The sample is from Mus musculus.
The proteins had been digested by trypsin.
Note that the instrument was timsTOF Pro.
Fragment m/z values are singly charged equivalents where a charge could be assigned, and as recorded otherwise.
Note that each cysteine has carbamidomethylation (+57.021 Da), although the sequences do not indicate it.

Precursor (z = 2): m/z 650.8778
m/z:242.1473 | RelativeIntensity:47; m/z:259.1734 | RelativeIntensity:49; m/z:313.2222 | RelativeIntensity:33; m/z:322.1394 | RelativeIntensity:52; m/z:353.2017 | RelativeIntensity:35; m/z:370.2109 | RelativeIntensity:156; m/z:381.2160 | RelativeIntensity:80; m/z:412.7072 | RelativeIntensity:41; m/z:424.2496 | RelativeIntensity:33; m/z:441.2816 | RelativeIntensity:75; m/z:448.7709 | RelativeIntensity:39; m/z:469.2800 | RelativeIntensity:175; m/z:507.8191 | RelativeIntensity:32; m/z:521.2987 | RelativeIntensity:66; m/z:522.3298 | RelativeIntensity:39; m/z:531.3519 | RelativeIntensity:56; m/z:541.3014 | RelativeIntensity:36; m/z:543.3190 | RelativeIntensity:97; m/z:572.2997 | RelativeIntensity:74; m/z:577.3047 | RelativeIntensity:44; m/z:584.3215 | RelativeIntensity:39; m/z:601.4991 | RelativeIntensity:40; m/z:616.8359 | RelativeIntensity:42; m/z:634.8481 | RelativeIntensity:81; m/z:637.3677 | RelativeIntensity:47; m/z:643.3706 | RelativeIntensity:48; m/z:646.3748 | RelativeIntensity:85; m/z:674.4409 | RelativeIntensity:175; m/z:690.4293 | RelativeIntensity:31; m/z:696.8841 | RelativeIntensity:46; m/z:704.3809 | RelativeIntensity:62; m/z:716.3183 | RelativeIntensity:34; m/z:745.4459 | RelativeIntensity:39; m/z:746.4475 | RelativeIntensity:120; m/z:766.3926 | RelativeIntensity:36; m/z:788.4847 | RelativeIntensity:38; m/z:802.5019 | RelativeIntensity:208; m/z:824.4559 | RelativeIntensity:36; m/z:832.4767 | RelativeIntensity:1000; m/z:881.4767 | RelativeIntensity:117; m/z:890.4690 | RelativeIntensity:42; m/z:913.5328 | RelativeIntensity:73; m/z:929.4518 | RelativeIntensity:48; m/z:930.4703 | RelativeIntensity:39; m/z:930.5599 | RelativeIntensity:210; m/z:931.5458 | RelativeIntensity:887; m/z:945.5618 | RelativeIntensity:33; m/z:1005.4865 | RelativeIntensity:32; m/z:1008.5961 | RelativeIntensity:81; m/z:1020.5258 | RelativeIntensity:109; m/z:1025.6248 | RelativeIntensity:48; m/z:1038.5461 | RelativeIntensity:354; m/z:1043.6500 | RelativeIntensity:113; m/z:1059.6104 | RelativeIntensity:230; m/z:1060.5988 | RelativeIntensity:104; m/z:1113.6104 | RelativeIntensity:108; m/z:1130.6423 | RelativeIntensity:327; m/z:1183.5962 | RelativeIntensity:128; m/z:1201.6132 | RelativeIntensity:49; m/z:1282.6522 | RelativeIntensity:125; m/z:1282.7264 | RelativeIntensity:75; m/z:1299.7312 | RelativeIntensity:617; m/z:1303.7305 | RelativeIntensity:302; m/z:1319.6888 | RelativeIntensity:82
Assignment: GIAQVSVDK(hib)GLK
Certainty: 80%
Runners-up: GIAQVSVDKGLK(hib) (10%)
Positional isomers that this scan does not fully resolve.
Source protein: Trifunctional enzyme subunit alpha, mitochondrial (Hadha, Q8BMS1)
Position in protein: 375-386
Protein's organism: Mus musculus
Identified fragments for the first candidate: y4 531.3519, y5 646.3748, y6 745.4459, y7 832.4767, y8 931.5458, y9 1059.6104, y10 1130.6423, b3 242.1473, b4 370.2109, b5 469.2800, y8-H2O 913.5328, y9-H2O++ 521.2987, y10-NH3 1113.6104, b7-H2O 637.3677, a5 441.2816